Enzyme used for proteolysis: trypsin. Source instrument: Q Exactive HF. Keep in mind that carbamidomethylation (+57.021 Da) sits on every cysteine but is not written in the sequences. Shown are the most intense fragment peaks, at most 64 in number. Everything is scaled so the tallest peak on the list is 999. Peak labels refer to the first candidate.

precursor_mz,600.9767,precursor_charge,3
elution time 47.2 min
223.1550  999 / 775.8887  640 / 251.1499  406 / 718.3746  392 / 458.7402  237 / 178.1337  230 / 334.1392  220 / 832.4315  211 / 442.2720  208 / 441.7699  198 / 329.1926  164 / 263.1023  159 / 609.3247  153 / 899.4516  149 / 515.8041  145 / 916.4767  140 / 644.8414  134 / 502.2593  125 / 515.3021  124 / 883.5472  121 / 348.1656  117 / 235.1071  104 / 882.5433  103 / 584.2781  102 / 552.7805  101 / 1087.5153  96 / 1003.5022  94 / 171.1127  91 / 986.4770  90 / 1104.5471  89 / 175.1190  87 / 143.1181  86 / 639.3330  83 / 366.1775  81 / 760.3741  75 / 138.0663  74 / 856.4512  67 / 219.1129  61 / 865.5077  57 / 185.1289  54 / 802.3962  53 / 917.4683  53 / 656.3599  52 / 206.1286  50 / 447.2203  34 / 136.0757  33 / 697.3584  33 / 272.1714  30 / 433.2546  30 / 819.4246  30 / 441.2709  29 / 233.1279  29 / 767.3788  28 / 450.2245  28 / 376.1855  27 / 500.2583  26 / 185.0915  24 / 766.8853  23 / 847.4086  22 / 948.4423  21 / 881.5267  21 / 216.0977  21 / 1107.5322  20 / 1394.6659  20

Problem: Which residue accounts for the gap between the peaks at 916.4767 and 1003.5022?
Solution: Gap: 87.0255 | Match: serine (S) | Residue mass: 87.0320

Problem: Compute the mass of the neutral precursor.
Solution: In daltons, 1799.908, from (m/z − 1.00728) × 3.

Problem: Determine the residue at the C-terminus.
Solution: Arginine, i.e. R.

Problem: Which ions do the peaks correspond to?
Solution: 223.1550: a2, 775.8887: y15++, 251.1499: b2, 718.3746: y14++, 458.7402: y9++, 334.1392: int. DFA, 832.4315: y16++, 329.1926: y3, 263.1023: int. DF, 609.3247: y12++, 899.4516: y9-NH3, 916.4767: y9, 644.8414: y13++, 502.2593: y10++, 348.1656: b3-H2O, 235.1071: int. DF-CO, 584.2781: b5, 552.7805: y11++, 1003.5022: y10, 986.4770: y10-NH3, 1104.5471: y11, 175.1190: y1, 639.3330: y7-NH3, 366.1775: b3, 219.1129: int. FA, 185.1289: int. AL, 802.3962: y8-NH3, 656.3599: y7, 447.2203: int. IDFA, 136.0757: imm Y, 819.4246: y8, 767.3788: y15-NH3++, 450.2245: y9-NH3++, 376.1855: int. IDF, 185.0915: int. SP, 766.8853: y15-H2O++

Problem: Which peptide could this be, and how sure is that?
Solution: HIDFALTSPYGGGRPGR
Confidence: 0.99

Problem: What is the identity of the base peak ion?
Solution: mz=223.1550; ion=a2; description=the first 2 residues (HI), charge 1+, minus CO

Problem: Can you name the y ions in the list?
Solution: y1, y3, y7, y8, y9, y10, y11, y12, y13, y14, y15 and y16.